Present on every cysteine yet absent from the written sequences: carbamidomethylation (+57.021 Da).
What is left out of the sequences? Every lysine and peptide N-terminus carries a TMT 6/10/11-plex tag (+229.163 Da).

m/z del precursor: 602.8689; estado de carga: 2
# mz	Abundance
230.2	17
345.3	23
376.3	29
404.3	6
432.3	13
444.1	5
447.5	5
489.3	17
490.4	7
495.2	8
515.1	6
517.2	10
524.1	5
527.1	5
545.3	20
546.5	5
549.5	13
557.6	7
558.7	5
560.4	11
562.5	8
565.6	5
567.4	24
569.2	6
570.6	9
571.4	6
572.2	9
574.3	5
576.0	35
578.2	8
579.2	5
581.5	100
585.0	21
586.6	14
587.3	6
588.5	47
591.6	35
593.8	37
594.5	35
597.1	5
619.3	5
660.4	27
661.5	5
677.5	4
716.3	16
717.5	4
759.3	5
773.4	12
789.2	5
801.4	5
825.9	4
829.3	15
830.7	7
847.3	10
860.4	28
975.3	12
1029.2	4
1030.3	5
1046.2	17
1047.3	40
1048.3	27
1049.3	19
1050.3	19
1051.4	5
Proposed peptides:
- DSLGNLK, high, 90%
Modified residues: only the fixed ones
Molecular formula: C47[13C]8H95N11[15N]2O16
Calculated mass: 1203.7229 Da
Mass error: +0.3 ppm
Matched intensity: 30%
Observed mass: 1203.723 Da
Residues the ladder does not order: G4-N5
Marked peaks: b1 = 345.3; y1 = 376.3; a2 = 404.3; b2 = 432.3; y2 = 489.3; y2 13C = 490.4; a3 = 517.2; b3-H2O = 527.1; b3 = 545.3; b3 13C = 546.5; a4 = 574.3; parent-H2O++ = 593.8; y4 = 660.4; y4 13C = 661.5; b5 = 716.3; b5 13C = 717.5; y5 = 773.4; b6 = 829.3; y6 = 860.4

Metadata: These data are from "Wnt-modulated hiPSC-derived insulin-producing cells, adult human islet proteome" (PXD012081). Taxon: Homo sapiens. Sample conditions: run type: fraction series; material: hiPSC-derived pancreatic endocrine cells and adult pancreatic islets (mixed in TMT pool); extract: basic pH reversed-phase peptide fraction. Digestion of the proteins employed trypsin. Recorded with CID fragmentation (instrument: Orbitrap Fusion). Fragments were measured at unit resolution, so match them within 0.5 m/z.